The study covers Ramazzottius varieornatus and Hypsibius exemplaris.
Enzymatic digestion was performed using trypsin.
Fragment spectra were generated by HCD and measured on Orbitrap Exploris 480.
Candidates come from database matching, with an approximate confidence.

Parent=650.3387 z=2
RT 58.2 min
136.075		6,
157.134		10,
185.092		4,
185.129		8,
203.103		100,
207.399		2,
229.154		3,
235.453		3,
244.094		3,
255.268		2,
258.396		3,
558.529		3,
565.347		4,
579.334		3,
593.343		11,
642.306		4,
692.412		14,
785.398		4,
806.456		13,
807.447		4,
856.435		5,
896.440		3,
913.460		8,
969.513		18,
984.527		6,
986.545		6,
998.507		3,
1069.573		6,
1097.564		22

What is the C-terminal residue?
Residue: serine (S).

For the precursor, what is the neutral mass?
Taking the proton mass 1.00728 off the m/z and then multiplying by 2 gives 1298.663 Da.

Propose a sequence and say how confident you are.
IASALHVNYQPS
Confidence: high
Also possible: n/a

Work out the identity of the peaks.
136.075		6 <imm Y>,
157.134		10 <a(2)>,
185.092		4 <y(2)-H2O>,
185.129		8 <b(2)>,
203.103		100 <y(2)>,
207.399		2 <n/a>,
229.154		3 <n/a>,
235.453		3 <n/a>,
244.094		3 <n/a>,
255.268		2 <n/a>,
258.396		3 <n/a>,
558.529		3 <n/a>,
565.347		4 <a(6)>,
579.334		3 <n/a>,
593.343		11 <b(6)>,
642.306		4 <n/a>,
692.412		14 <b(7)>,
785.398		4 <n/a>,
806.456		13 <b(8)>,
807.447		4 <n/a>,
856.435		5 <n/a>,
896.440		3 <n/a>,
913.460		8 <n/a>,
969.513		18 <b(9)>,
984.527		6 <n/a>,
986.545		6 <n/a>,
998.507		3 <n/a>,
1069.573		6 <n/a>,
1097.564		22 <b(10)>